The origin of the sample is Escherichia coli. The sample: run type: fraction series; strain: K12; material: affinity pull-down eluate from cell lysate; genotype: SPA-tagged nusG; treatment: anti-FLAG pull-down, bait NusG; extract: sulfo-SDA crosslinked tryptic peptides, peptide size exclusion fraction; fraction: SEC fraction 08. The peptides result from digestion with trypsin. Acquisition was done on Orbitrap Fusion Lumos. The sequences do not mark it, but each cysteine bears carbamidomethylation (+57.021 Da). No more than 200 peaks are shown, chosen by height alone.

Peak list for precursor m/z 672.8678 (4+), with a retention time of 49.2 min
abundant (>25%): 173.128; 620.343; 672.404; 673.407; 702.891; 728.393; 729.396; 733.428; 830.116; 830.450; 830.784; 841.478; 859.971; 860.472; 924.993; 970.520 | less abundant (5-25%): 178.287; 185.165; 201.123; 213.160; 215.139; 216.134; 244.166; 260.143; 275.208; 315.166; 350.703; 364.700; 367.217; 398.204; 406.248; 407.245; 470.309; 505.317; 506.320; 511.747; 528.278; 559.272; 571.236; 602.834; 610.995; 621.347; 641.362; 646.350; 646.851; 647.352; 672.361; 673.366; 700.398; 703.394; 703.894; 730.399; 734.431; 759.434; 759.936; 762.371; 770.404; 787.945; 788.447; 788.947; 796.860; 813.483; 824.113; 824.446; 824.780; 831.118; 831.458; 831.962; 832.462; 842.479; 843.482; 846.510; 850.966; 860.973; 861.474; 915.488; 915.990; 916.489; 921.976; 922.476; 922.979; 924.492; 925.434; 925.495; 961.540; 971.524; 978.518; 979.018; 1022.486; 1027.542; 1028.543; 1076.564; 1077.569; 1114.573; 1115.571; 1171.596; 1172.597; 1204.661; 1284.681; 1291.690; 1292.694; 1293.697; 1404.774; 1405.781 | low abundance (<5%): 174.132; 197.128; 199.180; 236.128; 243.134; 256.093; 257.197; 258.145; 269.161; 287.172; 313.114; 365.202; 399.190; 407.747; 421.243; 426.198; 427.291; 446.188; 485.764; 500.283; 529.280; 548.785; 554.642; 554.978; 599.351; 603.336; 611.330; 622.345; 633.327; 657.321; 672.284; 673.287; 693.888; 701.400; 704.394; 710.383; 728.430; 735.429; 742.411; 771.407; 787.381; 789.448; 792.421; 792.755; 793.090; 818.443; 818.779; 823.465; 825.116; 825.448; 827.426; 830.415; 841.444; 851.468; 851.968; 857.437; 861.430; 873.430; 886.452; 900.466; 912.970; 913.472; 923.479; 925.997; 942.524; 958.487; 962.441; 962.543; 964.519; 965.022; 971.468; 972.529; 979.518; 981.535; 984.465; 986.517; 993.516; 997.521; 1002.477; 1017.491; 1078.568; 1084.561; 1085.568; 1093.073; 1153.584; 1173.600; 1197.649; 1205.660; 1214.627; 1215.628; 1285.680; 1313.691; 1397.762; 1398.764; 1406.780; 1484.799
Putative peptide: SLLREEIEGSGILSKDDIIDVMKK, almost certain, 99%
Mods: none
Theoretical neutral mass: 2687.4415 Da
Mass error: +0.2 ppm
Bond coverage: 21 of 23
Species: Escherichia coli
Precursor neutral mass: 2687.442 Da
Stretches of unproven order: S1-L2
Peak annotations:
m/z 275.208: y(2)
m/z 406.248: y(3)
m/z 505.317: y(4)
m/z 620.343: y(5)
m/z 733.428: y(6)
m/z 367.217: y(6)^2
m/z 846.510: y(7)
m/z 961.540: y(8)
m/z 1076.564: y(9)
m/z 1204.661: y(10)
m/z 602.834: y(10)^2
m/z 1291.690: y(11)
m/z 646.350: y(11)^2
m/z 1404.774: y(12)
m/z 702.891: y(12)^2
m/z 759.434: y(13)^2
m/z 787.945: y(14)^2
m/z 554.642: y(15)^3
m/z 859.971: y(16)^2
m/z 924.492: y(17)^2
m/z 792.421: y(21)^3
m/z 830.116: y(22)^3
m/z 201.123: b(2)
m/z 470.309: b(4)
m/z 599.351: b(5)
m/z 728.393: b(6)
m/z 364.700: b(6)^2
m/z 841.478: b(7)
m/z 421.243: b(7)^2
m/z 970.520: b(8)
m/z 485.764: b(8)^2
m/z 1027.542: b(9)
m/z 1114.573: b(10)
m/z 1171.596: b(11)
m/z 1284.681: b(12)
m/z 1397.762: b(13)
m/z 1484.799: b(14)
m/z 921.976: b(17)^2
m/z 978.518: b(18)^2
m/z 257.197: y(2)-18
m/z 693.888: y(12)-18^2
m/z 850.966: y(16)-18^2
m/z 915.488: y(17)-18^2
m/z 710.383: b(6)-18
m/z 823.465: b(7)-18
m/z 548.785: b(10)-18^2
m/z 1153.584: b(11)-18
m/z 912.970: b(17)-18^2
m/z 173.128: a(2)
m/z 700.398: a(6)
m/z 813.483: a(7)
m/z 942.524: a(8)
m/z 215.139: int EI-28
m/z 216.134: int SK
m/z 243.134: int EI
m/z 258.145: int SGI
m/z 260.143: int MK
m/z 315.166: int GSGI
m/z 446.188: int SKDD
m/z 528.278: int LREE
m/z 174.132: a(2) iso1
m/z 365.202: b(6)^2 iso1
m/z 506.320: y(4) iso1
m/z 529.280: int LREE iso1
m/z 554.978: y(15)^3 iso1
m/z 603.336: y(10)^2 iso1
m/z 621.347: y(5) iso1
m/z 622.345: y(5) iso2
m/z 646.851: y(11)^2 iso1
m/z 647.352: y(11)^2 iso2
m/z 701.400: a(6) iso1
m/z 703.394: y(12)^2 iso1
m/z 703.894: y(12)^2 iso2
m/z 704.394: y(12)^2 iso3
m/z 729.396: b(6) iso1
m/z 730.399: b(6) iso2
m/z 734.431: y(6) iso1
m/z 735.429: y(6) iso2
m/z 759.936: y(13)^2 iso1
m/z 788.447: y(14)^2 iso1
m/z 788.947: y(14)^2 iso2
m/z 789.448: y(14)^2 iso3
m/z 792.755: y(21)^3 iso1
m/z 793.090: y(21)^3 iso2
m/z 830.450: y(22)^3 iso1
m/z 830.784: y(22)^3 iso2
m/z 831.118: y(22)^3 iso3
m/z 842.479: b(7) iso1
m/z 843.482: b(7) iso2
m/z 851.468: y(16)-18^2 iso1
m/z 851.968: y(16)-18^2 iso2
m/z 860.472: y(16)^2 iso1
m/z 860.973: y(16)^2 iso2
m/z 861.474: y(16)^2 iso3
m/z 913.472: b(17)-18^2 iso1
m/z 915.990: y(17)-18^2 iso1
m/z 916.489: y(17)-18^2 iso2
m/z 922.476: b(17)^2 iso1
m/z 922.979: b(17)^2 iso2
m/z 923.479: b(17)^2 iso3
m/z 924.993: y(17)^2 iso1
m/z 925.495: y(17)^2 iso2
m/z 925.997: y(17)^2 iso3
m/z 962.543: y(8) iso1
m/z 971.524: b(8) iso1
m/z 972.529: b(8) iso2
m/z 979.018: b(18)^2 iso1
m/z 979.518: b(18)^2 iso2
m/z 1028.543: b(9) iso1
m/z 1077.569: y(9) iso1
m/z 1078.568: y(9) iso2
m/z 1115.571: b(10) iso1
m/z 1172.597: b(11) iso1
m/z 1173.600: b(11) iso2
m/z 1205.660: y(10) iso1
m/z 1285.680: b(12) iso1
m/z 1292.694: y(11) iso1
m/z 1293.697: y(11) iso2
m/z 1398.764: b(13) iso1
m/z 1405.781: y(12) iso1
m/z 1406.780: y(12) iso2
Likely interfering peptide: LVITPVDGSDPYEEM[+15.9949]IPK, charge 3, m/z 673.67; its peaks: b(2) 213.160, y(2) 244.166, b(4) 427.291, y(5) 633.327, y(6) 762.371, y(7) 925.434, b(10) 997.521, y(8) 1022.486